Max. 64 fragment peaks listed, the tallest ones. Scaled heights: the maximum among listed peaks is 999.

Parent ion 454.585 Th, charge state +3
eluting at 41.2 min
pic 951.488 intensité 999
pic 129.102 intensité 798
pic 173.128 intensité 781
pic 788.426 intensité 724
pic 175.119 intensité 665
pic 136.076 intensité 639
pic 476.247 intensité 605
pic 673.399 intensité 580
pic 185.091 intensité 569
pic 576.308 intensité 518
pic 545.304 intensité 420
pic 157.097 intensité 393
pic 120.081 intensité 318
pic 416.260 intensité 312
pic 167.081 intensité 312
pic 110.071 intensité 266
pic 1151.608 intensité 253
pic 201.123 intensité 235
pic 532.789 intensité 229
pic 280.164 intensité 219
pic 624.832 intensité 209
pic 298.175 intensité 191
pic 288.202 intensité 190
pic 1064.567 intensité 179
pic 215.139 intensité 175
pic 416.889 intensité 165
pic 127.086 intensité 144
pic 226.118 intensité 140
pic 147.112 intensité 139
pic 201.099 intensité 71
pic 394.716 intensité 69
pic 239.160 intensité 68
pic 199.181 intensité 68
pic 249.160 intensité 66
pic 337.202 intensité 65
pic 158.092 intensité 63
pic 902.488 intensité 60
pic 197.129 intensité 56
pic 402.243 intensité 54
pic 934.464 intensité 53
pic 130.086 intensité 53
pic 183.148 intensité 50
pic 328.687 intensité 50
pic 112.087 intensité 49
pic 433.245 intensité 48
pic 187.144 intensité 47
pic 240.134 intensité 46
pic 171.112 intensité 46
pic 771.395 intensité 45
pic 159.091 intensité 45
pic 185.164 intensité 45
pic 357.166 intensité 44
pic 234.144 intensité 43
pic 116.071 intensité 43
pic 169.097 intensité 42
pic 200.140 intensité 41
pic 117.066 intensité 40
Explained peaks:
mz,ion
175.12,y1
288.20,y2
416.26,y3
545.30,y4
673.40,y5
337.20,y5++
788.43,y6
394.72,y6++
951.49,y7
476.25,y7++
1064.57,y8
532.79,y8++
1151.61,y9
576.31,y9++
624.83,y10++
416.89,y10+++
298.18,b3
158.09,y1-NH3
328.69,y5-NH3++
771.40,y6-NH3
934.46,y7-NH3
280.16,b3-H2O
183.15,a2
157.10,PS-CO internal
167.08,PS-H2O internal
173.13,SI-CO internal
185.09,PS internal
201.12,SI internal
112.09,immonium R-NH3
136.08,immonium Y
Sequences that fit:
* IPSIYDKEQLR, 99%
Molecular formula: C61H100N16O19; Theoretical neutral mass: 1360.7351 Da; Matched intensity: 77%; Backbone bonds with an ion: 10 of 10; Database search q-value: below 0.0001; Protein: Adapter molecule Crk (DPMN_008509, A0A9D4MV96); Species: Dreissena polymorpha; Neutral mass: 1360.733 Da

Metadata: The origin of the sample is Dreissena polymorpha. Digested with trypsin. Note that the instrument was Q Exactive HF.